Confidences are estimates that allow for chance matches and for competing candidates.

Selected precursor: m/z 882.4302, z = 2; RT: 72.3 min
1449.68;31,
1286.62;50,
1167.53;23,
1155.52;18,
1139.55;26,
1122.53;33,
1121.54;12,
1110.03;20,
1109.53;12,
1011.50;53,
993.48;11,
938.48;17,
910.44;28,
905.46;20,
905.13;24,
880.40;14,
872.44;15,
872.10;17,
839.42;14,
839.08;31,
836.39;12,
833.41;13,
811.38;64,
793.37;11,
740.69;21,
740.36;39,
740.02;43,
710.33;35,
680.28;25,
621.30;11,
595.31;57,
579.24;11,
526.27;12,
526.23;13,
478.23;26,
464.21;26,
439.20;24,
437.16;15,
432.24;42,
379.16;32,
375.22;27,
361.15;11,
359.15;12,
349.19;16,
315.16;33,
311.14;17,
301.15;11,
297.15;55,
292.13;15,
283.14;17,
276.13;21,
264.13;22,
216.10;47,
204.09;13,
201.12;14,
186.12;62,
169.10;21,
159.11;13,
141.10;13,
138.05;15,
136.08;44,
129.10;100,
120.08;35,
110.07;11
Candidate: VSQYFQTVTDYGKDL
Estimated probability: 99%
Mods: none; Monoisotopic mass: 1762.8414 Da; Precursor mass error: +2.5 ppm; Matched intensity: 66%; Source protein: Apolipoprotein A-II (APOA2, P02652); Residues: 34-48; Organism: Homo sapiens; Precursor neutral mass: 1762.846 Da; Order not shown by the fragments: V1-Q3, K13-L15
Assigned peaks: 811.38 (y7), 186.12 (internal GK), 595.31 (y5), 297.15 (b3-H2O), 1011.50 (y9), 1286.62 (y11), 216.10 (internal SQ), 136.08 (Y immonium), 432.24 (y4), 710.33 (y6), 120.08 (F immonium), 315.16 (b3), 1122.53 (y10-NH3), 379.16 (internal SQY), 1449.68 (y12), 910.44 (y8), 375.22 (y3), 478.23 (b4), 464.21 (internal DYGK), 1139.55 (y10), 439.20 (internal QYF), 264.13 (internal QY-CO), 276.13 (internal FQ), 169.10 (b2-H2O), 311.14 (internal YF), 283.14 (internal YF-CO), 349.19 (internal YGK), 292.13 (internal QY), 437.16 (internal TDYG), 201.12 (internal TV), 159.11 (a2), 526.23 (internal SQYF), 1121.54 (y10-H2O), 836.39 (b7-H2O), 301.15 (internal GKD), 993.48 (y9-H2O), 361.15 (internal SQY-H2O), 793.37 (y7-H2O)

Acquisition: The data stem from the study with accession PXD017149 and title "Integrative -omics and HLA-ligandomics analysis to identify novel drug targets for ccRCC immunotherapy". Organism(s): Homo sapiens. Sample conditions: material: tumor tissue; clinical group: clear cell renal cell carcinoma; extract: HLA class II peptides (Tü39 and L243 immunoprecipitation). No protease digestion was performed before the peptides were measured. Instrument used: LTQ Orbitrap. Fragmentation used: HCD.